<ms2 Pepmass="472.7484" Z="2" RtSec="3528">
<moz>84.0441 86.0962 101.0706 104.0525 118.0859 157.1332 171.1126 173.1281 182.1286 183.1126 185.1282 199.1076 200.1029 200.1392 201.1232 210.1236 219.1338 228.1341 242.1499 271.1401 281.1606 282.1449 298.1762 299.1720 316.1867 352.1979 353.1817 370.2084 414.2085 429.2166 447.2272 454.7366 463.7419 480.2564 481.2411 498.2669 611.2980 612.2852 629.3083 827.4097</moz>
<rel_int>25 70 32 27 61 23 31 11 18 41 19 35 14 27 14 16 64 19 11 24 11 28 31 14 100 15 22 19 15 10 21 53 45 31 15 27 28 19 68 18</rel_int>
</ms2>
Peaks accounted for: 84.0441 imm. Q-NH3, 101.0706 a1, 104.0525 imm. M, 118.0859 y1, 171.1126 internal VA, 199.1076 internal PT, 200.1029 internal AQ, 200.1392 a2, 201.1232 y2-H2O, 210.1236 b2-H2O, 219.1338 y2, 228.1341 b2, 242.1499 internal VAA, 271.1401 internal AAQ, 281.1606 b3-H2O, 282.1449 b3-NH3, 298.1762 y3-H2O, 299.1720 b3, 316.1867 y3, 352.1979 b4-H2O, 353.1817 b4-NH3, 370.2084 b4, 429.2166 y4-H2O, 447.2272 y4, 463.7419 precursor-H2O++, 480.2564 b5-H2O, 481.2411 b5-NH3, 498.2669 b5, 611.2980 b6-H2O, 612.2852 b6-NH3, 629.3083 b6, 827.4097 b8
Hits:
- QVAAQMPTV (confidence 99%)
Modified residues: none | Mass error: +2.7 ppm | Share of listed intensity explained: 79% | Neutral mass: 943.482 Da | Order not fixed by the main ion series: Q1-V2

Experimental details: Derived from Homo sapiens. Sample details: run type: fraction series; strain: SK-N-MC expressing HLA-A*02:01; material: cells; health: Ewing sarcoma; treatment: interferon gamma; dose: 100 IU/mL; time: 24 h; extract: HLA class I peptides (bb7.2 immunoprecipitation); fraction: 5. The peptides were measured without protease digestion. Fragment spectra were generated by HCD and measured on Orbitrap Fusion.